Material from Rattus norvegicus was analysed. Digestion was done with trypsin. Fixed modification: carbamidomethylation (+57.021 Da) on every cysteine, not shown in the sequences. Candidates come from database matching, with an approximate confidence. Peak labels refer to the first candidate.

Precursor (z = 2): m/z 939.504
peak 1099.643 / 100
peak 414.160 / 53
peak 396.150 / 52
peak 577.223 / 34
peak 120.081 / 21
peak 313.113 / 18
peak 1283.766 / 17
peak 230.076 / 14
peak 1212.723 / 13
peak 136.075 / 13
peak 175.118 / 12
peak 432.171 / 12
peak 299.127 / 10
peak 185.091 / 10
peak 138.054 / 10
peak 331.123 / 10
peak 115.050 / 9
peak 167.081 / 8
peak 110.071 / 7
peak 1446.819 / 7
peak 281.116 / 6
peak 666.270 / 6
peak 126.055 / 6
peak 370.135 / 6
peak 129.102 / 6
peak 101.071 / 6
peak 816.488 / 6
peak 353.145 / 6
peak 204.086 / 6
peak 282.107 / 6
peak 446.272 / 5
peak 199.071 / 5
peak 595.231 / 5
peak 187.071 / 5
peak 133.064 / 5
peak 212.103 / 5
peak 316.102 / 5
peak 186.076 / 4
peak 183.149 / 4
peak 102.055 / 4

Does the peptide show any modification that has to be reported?
Yes, modified as follows: carbamylation on the N-terminus.

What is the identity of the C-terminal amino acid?
R, that is, arginine.

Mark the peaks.
y(1) +R (175.118), y(4) +SAL (446.272), y(8) (816.488), y(11) +PSV (1099.643), y(12) +L (1212.723), y(13) +A (1283.766), y(14) +Y (1446.819), b(1) +(+43.01)-A (115.050), b(2) +D (230.076), b(3) +T (331.123), b(4) +T (432.171), b(5) +Y (595.231), b(6) +A (666.270), b(3)-18 (313.113), b(4)-18 (414.160), b(5)-18 (577.223), int PS-18 (167.081), int PS (185.091), imm Y (136.075)

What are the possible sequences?
  (+43.01)-ADTTYALPSVSALVSALR (85%)
  another sequence or form (15%)

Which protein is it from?
Afamin (Afm, P36953), residues 515 to 532.